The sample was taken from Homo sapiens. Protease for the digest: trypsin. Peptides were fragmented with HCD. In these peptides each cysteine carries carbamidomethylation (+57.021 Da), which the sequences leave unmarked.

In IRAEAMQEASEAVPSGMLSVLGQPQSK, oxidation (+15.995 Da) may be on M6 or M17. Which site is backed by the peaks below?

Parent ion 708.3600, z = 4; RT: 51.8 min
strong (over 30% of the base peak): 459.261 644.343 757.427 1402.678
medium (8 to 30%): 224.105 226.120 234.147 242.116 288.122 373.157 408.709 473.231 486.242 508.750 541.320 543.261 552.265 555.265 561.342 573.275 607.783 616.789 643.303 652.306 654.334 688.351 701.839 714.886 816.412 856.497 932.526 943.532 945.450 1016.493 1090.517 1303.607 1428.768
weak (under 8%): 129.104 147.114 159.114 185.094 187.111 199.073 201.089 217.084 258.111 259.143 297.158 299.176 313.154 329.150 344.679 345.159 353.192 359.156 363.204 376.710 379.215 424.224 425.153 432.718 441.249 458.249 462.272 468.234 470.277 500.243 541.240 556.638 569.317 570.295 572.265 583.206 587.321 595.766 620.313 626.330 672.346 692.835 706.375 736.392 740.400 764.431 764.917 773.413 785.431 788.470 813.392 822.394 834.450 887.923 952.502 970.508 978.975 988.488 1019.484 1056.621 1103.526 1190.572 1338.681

Take b12(2+) at 652.306, y14(2+) at 714.886 and b13 at 1402.678: this evidence fits M6 and not M17. The answer is M6, corresponding to IRAEAM(ox)QEASEAVPSGMLSVLGQPQSK.

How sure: good, 90%
Fragment annotation:
147.114,y1
234.147,y2
459.261,y4
587.321,y5
644.343,y6
757.427,y7
379.215,y7(2+)
856.497,y8
943.532,y9
1056.621,y10
1428.768,y14
714.886,y14(2+)
470.277,b4
541.320,b5
688.351,b6
344.679,b6(2+)
816.412,b7
408.709,b7(2+)
945.450,b8
473.231,b8(2+)
1016.493,b9
508.750,b9(2+)
1103.526,b10
552.265,b10(2+)
616.789,b11(2+)
1303.607,b12
652.306,b12(2+)
1402.678,b13
701.839,b13(2+)
822.394,b16(2+)
887.923,b17(2+)
129.104,y1-H2O
441.249,y4-H2O
570.295,y5-NH3
626.330,y6-H2O
740.400,y7-NH3
706.375,y14-NH3(2+)
543.261,b10-H2O(2+)
607.783,b11-H2O(2+)
643.303,b12-H2O(2+)
1338.681,b13-CH4SO
692.835,b13-H2O(2+)
813.392,b16-H2O(2+)
978.975,b19-H2O(2+)
159.114,internal SV-CO
185.094,internal PS
187.111,internal SV
199.073,internal SE-H2O
201.089,internal AE
217.084,internal SE
224.105,internal PSG-H2O
226.120,internal QP
242.116,internal PSG
258.111,internal QE
288.122,internal EAS
299.176,internal LGQ
313.154,internal PQS
329.150,internal QEA
373.157,internal PSGM
486.242,internal PSGML
573.275,internal PSGMLS